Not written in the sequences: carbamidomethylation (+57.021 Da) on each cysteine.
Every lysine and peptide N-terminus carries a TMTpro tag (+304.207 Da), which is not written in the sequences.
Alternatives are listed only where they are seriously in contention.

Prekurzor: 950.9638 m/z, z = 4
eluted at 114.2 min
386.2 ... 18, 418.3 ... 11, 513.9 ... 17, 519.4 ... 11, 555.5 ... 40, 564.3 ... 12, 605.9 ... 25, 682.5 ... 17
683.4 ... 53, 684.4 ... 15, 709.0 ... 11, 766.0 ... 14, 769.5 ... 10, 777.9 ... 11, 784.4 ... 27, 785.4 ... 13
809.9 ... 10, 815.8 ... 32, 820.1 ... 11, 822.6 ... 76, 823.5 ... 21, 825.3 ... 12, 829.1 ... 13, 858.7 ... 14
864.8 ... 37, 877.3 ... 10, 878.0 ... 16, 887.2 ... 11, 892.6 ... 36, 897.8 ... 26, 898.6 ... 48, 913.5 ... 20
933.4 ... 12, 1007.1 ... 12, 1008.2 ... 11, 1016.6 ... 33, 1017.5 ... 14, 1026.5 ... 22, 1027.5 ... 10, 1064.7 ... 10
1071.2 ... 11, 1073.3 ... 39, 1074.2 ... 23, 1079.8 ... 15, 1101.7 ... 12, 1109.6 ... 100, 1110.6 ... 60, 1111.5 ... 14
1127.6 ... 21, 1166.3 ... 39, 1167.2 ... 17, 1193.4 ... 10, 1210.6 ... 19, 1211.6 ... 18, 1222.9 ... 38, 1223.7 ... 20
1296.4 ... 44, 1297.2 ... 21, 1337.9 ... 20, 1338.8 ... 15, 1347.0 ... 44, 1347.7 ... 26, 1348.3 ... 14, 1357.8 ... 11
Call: LTYSQETCENLQEMLGELFTPVETPEAPNR, 99%
Modifications: only the fixed ones
Theoretical neutral mass: 3799.8245 Da
Mass error: +0.4 ppm
Explained intensity: 61%
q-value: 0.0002
Protein match: Syntaxin-binding protein 5 (STXBP5, Q5T5C0)
Species: Homo sapiens
Observed mass: 3799.826 Da
Peak labels:
y10	1109.6
b11 2+	822.6
y10 iso1	1110.6
y6	683.4
b20 2+	1347.0
b19 2+	1296.4
y10 2+	555.5
b15 2+	1073.3
b17 2+	1166.3
b18 2+	1222.9
b14 2+	1016.6
y7	784.4
y11 2+	605.9
b6	1026.5
b7	1127.6
y23 2+ or b20-H2O 2+	1337.9
y8	913.5
y11	1210.6
y3	386.2
b3	682.5
y6 iso1	684.4
y19 2+	1079.8
y15 2+	829.1
y7 iso1	785.4
b16 2+	1101.7
b2	519.4
b1	418.3
y12	1357.8
y15-H2O 2+	820.1
y21 2+	1193.4
b4	769.5
b6 iso1	1027.5

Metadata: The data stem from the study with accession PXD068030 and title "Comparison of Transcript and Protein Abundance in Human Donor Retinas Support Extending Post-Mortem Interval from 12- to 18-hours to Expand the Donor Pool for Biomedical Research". In terms of species, the sample is from Homo sapiens. Experimental condition: material: retina (macular punch inferior to fovea); mixed in multiplex: post-mortem interval 12 h and 18 h, 7 donors; fraction: high pH fraction 29% acetonitrile. Proteolytic enzyme: trypsin. Spectra were acquired by CID fragmentation; the instrument was Orbitrap Eclipse. Expect fragment mass errors of up to 0.5 m/z.